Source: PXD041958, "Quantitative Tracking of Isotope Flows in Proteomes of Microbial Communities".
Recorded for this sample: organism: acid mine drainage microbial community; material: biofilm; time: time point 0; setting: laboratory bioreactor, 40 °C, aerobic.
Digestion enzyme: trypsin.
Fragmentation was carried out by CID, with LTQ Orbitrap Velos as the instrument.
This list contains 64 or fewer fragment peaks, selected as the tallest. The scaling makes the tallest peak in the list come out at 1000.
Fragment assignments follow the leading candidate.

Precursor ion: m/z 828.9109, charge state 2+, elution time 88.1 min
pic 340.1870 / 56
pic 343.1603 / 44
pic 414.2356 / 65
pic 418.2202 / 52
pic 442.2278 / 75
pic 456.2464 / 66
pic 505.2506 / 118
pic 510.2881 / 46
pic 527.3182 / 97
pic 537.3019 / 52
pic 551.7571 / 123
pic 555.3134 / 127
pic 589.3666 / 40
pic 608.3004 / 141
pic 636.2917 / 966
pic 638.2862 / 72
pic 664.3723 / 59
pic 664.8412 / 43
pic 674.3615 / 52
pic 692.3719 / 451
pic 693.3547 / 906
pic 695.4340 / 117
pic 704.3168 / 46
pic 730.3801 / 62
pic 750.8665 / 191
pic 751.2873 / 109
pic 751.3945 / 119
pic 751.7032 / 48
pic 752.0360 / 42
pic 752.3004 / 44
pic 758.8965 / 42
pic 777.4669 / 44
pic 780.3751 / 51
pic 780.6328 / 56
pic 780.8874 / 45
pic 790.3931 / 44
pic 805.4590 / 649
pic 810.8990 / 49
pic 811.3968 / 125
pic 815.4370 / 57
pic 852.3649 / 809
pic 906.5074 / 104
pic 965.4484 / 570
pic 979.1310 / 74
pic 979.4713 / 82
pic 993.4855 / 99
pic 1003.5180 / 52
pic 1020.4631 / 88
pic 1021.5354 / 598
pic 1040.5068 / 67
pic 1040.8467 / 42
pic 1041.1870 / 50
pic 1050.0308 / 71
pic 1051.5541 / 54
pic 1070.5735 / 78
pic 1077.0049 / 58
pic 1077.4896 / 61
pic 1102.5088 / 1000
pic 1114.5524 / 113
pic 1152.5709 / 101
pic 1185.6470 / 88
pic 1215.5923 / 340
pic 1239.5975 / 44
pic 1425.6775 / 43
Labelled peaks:
y3 +WGR	418.2202
y4 +S	505.2506
y5 +M	636.2917
y7 +TD	852.3649
y8 +I	965.4484
y9 +H	1102.5088
y9 2+	551.7571
y10 +L	1215.5923
y10 2+	608.3004
y11 2+ +L	664.8412
y12 2+ +G	693.3547
y13 2+ +D	750.8665
b5	442.2278
b6 +L	555.3134
b7 +H	692.3719
b8 +I	805.4590
b9 +T	906.5074
b10 +D	1021.5354
b11 +M	1152.5709
b12 +S	1239.5975
b13 +W	1425.6775
b6-H2O	537.3019
b7-H2O	674.3615
b10-H2O	1003.5180
a5	414.2356
a6	527.3182
a7	664.3723
First choice: GVDGLLHITDMSWGR
Confidence: confident
Mods: none
Molecular formula: C72H113N21O22S
Mass error: -1.0 ppm
Measured neutral mass: 1655.807 Da
Cleavage: one end was not made by the enzyme